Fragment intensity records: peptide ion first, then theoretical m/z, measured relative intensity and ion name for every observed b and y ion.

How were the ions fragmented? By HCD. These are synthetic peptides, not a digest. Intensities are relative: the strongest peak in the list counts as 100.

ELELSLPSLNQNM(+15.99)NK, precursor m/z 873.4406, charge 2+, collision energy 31
243.134   26 [b2]
261.156   2 [y2]
372.177   21 [b3]
408.191   2 [y3]
485.261   4 [b4]
522.234   7 [y4]
531.256   11 [y9 2+]
572.293   8 [b5]
587.798   2 [y10 2+]
650.293   4 [y5]
685.377   2 [b6]
764.336   10 [y6]
877.420   4 [y7]
964.452   6 [y8]
1061.504   100 [y9]
1174.589   10 [y10]
1261.620   12 [y11]
1374.705   3 [y12]

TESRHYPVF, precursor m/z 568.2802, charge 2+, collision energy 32
166.086   6 [y1]
231.098   4 [b2]
265.155   4 [y2]
306.148   5 [b5 2+]
362.207   25 [y3]
387.680   54 [b6 2+]
436.206   57 [b7 2+]
453.235   2 [y7 2+]
474.231   11 [b4]
485.741   31 [b8 2+]
525.271   5 [y4]
611.290   39 [b5]
774.353   100 [b6]
905.463   10 [y7]
970.474   5 [b8]

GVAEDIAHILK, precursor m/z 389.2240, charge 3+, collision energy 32
147.113   100 [y1]
157.097   89 [b2]
228.134   6 [b3]
255.674   6 [y4 2+]
260.197   42 [y2]
291.192   8 [y5 2+]
347.734   8 [y6 2+]
373.281   43 [y3]
405.248   10 [y7 2+]
469.769   2 [y8 2+]
505.287   8 [y9 2+]
510.340   59 [y4]
581.377   97 [y5]
694.461   33 [y6]
809.488   88 [y7]
938.531   11 [y8]

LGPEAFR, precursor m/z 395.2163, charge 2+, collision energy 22
171.113   6 [b2]
310.164   100 [y5 2+]
322.187   2 [y2]
338.674   14 [y6 2+]
393.224   7 [y3]
522.267   5 [y4]
619.320   12 [y5]
676.341   20 [y6]

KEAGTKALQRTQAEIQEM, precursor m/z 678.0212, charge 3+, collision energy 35
150.058   57 [y1]
244.129   1 [b5 2+]
258.145   5 [b2]
279.101   6 [y2]
329.182   5 [b3]
386.203   2 [b4]
400.237   1 [b8 2+]
407.159   3 [y3]
487.251   4 [b5]
542.317   3 [b10 2+]
592.841   4 [b11 2+]
615.346   5 [b6]
656.870   9 [b12 2+]
686.383   2 [b7]
692.389   17 [b13 2+]
756.910   100 [b14 2+]
799.467   21 [b8]
813.452   41 [b15 2+]
877.481   25 [b16 2+]
927.526   2 [b9]
942.003   5 [b17 2+]